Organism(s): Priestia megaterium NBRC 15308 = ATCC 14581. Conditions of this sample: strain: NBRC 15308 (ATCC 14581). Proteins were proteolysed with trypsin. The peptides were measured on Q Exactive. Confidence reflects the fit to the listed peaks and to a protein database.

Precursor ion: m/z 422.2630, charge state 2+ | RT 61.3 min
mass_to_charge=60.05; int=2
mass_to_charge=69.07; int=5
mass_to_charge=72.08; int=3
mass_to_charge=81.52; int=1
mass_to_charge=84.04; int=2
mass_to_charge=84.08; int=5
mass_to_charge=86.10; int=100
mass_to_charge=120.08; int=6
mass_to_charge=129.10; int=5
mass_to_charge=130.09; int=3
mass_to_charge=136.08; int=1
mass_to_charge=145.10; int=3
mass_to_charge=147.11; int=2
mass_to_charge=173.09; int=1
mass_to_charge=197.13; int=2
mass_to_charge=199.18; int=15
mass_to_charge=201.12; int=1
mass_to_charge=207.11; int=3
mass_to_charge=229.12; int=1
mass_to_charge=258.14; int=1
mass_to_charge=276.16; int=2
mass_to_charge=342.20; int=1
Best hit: ILDLLEK
Est. probability: 70%
Alternative assignments: n/a
Neutral mass: 842.511 Da
Fragment assignments: 84.04 -> imm E-H2O | 84.08 -> imm K-NH3 | 86.10 -> imm L/I | 129.10 -> y1-H2O | 130.09 -> y1-NH3 | 147.11 -> y1 | 199.18 -> a2 | 201.12 -> LD-CO internal | 229.12 -> LD internal | 258.14 -> y2-H2O | 276.16 -> y2 | 342.20 -> b3